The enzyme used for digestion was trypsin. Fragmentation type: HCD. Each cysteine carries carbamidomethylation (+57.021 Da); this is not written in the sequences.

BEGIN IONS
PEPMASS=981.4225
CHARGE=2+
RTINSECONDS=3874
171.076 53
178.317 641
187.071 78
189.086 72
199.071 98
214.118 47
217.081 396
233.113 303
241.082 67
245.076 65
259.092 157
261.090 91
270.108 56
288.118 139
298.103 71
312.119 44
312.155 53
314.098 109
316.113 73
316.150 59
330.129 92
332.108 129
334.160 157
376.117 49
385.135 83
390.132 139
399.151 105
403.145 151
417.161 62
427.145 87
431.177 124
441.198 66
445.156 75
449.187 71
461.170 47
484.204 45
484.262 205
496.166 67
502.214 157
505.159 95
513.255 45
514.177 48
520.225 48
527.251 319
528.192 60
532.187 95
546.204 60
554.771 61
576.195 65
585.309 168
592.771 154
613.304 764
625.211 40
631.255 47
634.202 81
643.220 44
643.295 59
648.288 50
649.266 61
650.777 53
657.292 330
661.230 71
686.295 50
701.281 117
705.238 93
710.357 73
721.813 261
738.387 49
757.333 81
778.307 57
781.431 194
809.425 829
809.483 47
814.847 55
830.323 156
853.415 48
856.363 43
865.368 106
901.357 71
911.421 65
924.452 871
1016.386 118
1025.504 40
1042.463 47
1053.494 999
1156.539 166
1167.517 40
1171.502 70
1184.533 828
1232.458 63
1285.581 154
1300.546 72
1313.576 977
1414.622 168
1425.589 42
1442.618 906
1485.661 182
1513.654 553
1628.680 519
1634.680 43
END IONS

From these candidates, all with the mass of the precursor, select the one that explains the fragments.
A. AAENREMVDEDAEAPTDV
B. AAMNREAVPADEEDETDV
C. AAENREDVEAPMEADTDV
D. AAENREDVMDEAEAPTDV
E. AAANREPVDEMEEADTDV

(E)

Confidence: 0.99
Explained peaks: {"187.071": "int. AD", "189.086": "int. DT-CO", "199.071": "int. DT-H2O", "214.118": "b3", "217.081": "int. DT", "233.113": "y2", "241.082": "int. EE-H2O", "245.076": "int. DE", "259.092": "int. EE", "261.090": "int. EM", "270.108": "int. ADT-H2O", "288.118": "int. ADT", "298.103": "int. EAD-H2O", "312.119": "int. EEA-H2O", "312.155": "int. PVD", "314.098": "int. DTD-H2O", "316.113": "int. EAD", "316.150": "y3-H2O", "330.129": "int. EEA", "332.108": "int. DTD", "334.160": "y3", "376.117": "int. DEM", "390.132": "int. EME", "403.145": "int. ADTD", "417.161": "int. EADT", "431.177": "y4-H2O", "441.198": "int. EPVD", "445.156": "int. EEAD", "449.187": "y4", "461.170": "int. MEEA", "484.262": "b5", "502.214": "y5-H2O", "505.159": "int. DEME", "520.225": "y5", "527.251": "b10++", "585.309": "a6", "592.771": "b11++", "613.304": "b6", "631.255": "y6-H2O", "648.288": "b12-H2O++", "649.266": "y6", "657.292": "b12++", "701.281": "int. PVDEME", "710.357": "b7", "721.813": "b13++", "757.333": "b14++", "778.307": "y7", "781.431": "a8", "809.425": "b8", "814.847": "b15++", "856.363": "b16-H2O++", "865.368": "b16++", "924.452": "b9", "1025.504": "a10", "1053.494": "b10", "1156.539": "a11", "1167.517": "b11-NH3", "1184.533": "b11", "1285.581": "a12", "1313.576": "b12", "1414.622": "a13", "1425.589": "b13-NH3", "1442.618": "b13", "1485.661": "a14", "1513.654": "b14", "1628.680": "b15", "1634.680": "y14"}